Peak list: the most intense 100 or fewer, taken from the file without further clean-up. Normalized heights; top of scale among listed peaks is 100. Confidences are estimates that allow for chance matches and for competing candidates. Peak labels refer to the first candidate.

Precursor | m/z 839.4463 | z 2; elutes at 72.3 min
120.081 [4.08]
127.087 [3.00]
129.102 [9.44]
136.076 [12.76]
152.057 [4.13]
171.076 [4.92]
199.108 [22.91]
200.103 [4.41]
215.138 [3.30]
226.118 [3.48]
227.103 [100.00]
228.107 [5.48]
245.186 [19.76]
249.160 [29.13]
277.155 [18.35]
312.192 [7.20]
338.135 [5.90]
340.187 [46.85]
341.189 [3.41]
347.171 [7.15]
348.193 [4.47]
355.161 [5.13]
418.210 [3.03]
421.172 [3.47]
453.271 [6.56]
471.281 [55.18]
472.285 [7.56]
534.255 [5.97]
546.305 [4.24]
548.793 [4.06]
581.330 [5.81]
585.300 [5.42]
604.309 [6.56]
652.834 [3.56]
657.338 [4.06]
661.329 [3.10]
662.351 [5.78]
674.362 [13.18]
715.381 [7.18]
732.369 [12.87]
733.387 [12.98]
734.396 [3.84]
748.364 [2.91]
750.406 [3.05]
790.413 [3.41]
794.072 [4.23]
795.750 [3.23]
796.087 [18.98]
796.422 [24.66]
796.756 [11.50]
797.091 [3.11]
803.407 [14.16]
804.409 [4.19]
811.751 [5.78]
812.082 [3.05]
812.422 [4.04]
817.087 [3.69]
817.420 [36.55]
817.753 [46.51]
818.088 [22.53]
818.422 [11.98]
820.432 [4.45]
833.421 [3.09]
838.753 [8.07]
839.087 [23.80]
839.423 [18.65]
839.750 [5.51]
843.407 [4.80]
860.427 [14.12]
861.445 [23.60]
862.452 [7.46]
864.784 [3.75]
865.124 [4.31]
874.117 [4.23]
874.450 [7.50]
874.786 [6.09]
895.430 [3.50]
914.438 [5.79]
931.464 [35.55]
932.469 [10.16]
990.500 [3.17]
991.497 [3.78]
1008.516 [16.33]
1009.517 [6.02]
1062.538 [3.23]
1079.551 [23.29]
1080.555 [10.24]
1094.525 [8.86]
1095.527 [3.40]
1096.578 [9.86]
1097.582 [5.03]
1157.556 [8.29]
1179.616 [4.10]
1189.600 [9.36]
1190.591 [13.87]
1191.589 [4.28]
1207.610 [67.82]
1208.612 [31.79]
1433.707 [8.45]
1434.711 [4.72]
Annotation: F immonium = 120.081; Y immonium = 136.076; y2 = 245.186; a2 = 249.160; b2 = 277.155; int. PEI = 340.187; int. PEI isotope = 341.189; int. AQF = 347.171; b3 = 348.193; int. QPE = 355.161; int. AQFA = 418.210; int. YAGE = 421.172; y4-H2O = 453.271; y4 = 471.281; y4 isotope = 472.285; b5 = 534.255; y5-H2O = 581.330; b11++ = 604.309; b12++ = 652.834; y12-NH3++ = 657.338; b6 = 662.351; b7-H2O = 715.381; b7 = 733.387; b7 isotope = 734.396; b8 = 861.445; b8 isotope = 862.452; b9-H2O = 990.500; b9-NH3 = 991.497; b9 = 1008.516; b9 isotope = 1009.517; b10 = 1079.551; b10 isotope = 1080.555; a11 = 1179.616; b11-H2O = 1189.600; b11-NH3 = 1190.591; b11-NH3 isotope = 1191.589; b11 = 1207.610; b11 isotope = 1208.612; b13 = 1433.707; b13 isotope = 1434.711
Leading candidate: IYAGEKAQFAQPEIL
Probability correct: 99%
PTMs: none
Calculated monoisotopic mass: 1676.8774 Da
Precursor mass error: +0.4 ppm
Matched intensity: 45%
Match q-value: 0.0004
Protein match: Enoyl-CoA hydratase, mitochondrial (ECHS1, P30084)
Taxon: Homo sapiens
Order taken from the database: I1-Y2, G4-E5

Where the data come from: The specimen is from Homo sapiens. Conditions of this sample: extract: HLA-I bound peptides (immunoprecipitation). Proteolytic digestion was not part of the sample preparation. Fragmentation: HCD; instrument: Orbitrap Fusion Lumos.